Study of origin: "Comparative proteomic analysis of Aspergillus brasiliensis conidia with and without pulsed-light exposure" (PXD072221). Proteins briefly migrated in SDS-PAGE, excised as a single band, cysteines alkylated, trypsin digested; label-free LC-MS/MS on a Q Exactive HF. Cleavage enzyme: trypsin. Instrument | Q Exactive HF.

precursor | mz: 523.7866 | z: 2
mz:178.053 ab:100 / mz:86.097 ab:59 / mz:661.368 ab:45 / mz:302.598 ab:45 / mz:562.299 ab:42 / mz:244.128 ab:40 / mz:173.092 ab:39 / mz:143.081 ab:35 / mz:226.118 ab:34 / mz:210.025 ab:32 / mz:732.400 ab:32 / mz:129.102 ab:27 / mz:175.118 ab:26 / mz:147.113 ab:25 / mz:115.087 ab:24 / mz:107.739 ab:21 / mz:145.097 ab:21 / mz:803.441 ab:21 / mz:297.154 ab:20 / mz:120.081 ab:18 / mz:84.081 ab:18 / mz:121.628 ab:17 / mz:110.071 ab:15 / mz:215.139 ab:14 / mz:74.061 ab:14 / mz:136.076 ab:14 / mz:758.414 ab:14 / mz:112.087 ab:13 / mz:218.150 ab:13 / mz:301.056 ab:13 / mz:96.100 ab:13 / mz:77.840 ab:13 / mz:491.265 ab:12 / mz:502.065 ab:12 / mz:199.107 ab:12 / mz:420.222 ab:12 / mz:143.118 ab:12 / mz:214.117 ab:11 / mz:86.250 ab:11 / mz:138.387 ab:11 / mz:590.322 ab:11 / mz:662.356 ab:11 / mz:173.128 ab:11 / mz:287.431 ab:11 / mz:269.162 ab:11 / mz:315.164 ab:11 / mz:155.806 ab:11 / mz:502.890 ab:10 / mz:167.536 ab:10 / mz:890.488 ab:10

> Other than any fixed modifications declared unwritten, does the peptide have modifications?
No, there is none to report.

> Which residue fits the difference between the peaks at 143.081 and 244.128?
The difference is 101.047, which corresponds to threonine (T), residue mass 101.048.

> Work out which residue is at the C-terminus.
Residue: lysine (K).

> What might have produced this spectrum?
AATAAVAAAMAK, probability 0.99

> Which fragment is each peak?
{"74.061": "immonium T", "84.081": "immonium K-NH3", "115.087": "a2", "129.102": "y1-H2O", "143.081": "b2", "147.113": "y1", "214.117": "internal AAA", "218.150": "y2", "226.118": "b3-H2O", "244.128": "b3", "297.154": "b4-H2O", "315.164": "b4", "420.222": "y4", "491.265": "y5", "562.299": "y6", "661.368": "y7", "732.400": "y8", "803.441": "y9"}

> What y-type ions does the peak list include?
y1, y2, y4, y5, y6, y7, y8 and y9.